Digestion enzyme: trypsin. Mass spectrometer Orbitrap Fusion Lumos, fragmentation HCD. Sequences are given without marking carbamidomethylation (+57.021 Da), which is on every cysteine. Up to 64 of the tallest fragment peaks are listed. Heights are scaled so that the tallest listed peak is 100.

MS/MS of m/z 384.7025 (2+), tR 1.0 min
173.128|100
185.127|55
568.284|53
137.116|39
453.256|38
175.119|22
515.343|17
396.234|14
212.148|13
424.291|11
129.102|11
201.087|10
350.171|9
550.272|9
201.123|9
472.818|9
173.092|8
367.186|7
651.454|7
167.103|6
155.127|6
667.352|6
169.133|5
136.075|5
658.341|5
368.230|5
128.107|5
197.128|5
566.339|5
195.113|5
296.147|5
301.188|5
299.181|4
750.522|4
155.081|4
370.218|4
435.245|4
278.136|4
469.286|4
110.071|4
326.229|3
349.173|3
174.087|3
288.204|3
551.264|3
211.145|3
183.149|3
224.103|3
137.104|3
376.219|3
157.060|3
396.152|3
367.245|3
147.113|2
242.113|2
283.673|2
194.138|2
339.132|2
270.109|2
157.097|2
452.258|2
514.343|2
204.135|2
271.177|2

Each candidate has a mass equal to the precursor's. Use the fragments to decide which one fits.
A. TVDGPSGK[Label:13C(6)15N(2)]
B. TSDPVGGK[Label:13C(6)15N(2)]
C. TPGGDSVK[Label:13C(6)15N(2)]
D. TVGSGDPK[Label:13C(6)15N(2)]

(A)
For the b and y ions, the match counts are 8 for A, 3 for B, 2 for C and 4 for D.

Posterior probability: 0.99
Assigned peaks: {"y1": 155.127, "y2": 212.148, "y3": 299.181, "y4": 396.234, "y5": 453.256, "y6": 568.284, "y7": 667.352, "b2": 201.123, "y1-H2O": 137.116, "y2-H2O": 194.138, "y5-H2O": 435.245, "y6-H2O": 550.272, "a2": 173.128, "int GP": 155.081, "int GPS-H2O": 224.103, "int GPS": 242.113, "int DGP": 270.109}